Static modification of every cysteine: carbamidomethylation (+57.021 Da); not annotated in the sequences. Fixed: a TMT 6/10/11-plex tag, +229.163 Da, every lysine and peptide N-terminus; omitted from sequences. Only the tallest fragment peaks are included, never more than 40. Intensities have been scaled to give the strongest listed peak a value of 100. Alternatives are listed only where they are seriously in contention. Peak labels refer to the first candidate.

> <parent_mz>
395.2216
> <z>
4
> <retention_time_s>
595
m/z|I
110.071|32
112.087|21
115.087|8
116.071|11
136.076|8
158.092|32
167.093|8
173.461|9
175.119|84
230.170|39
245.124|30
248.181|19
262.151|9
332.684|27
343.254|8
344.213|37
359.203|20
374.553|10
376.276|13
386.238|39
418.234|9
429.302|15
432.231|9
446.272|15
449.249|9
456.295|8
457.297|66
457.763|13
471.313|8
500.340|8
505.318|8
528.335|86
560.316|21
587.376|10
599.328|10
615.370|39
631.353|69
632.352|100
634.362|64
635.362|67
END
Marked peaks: 112.09 (Imm-R-17) | 136.08 (Imm-Y) | 158.09 (y1-17) | 175.12 (y1) | 230.17 (whole tag) | 245.12 (y2-17) | 262.15 (y2) | 332.68 (b3(2+)) | 359.20 (y3) | 432.23 (b5(2+)) | 449.25 (y8-17(2+)) | 457.76 (y8(2+)) | 599.33 (y5-17)
Leading candidate: RYDQAVTRPSR
Certainty: confident, 98%
Formula: C64[13C]4H113N22[15N]O20
Intensity explained: 28%
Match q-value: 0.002
Protein match: IQ domain-containing protein N (IQCN, Q9H0B3)
Location: 301-311
Taxon: Homo sapiens
Neutral mass: 1576.857 Da
Order taken from the database: R1-D3, Q4-A5, V6-R8

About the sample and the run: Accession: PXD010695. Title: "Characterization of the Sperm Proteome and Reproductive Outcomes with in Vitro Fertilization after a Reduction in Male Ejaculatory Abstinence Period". The sample originates from Homo sapiens. Sample conditions: material: sperm from semen; clinical group: normal. Enzyme used for proteolysis: trypsin. Fragment spectra were generated by HCD and measured on Orbitrap Fusion.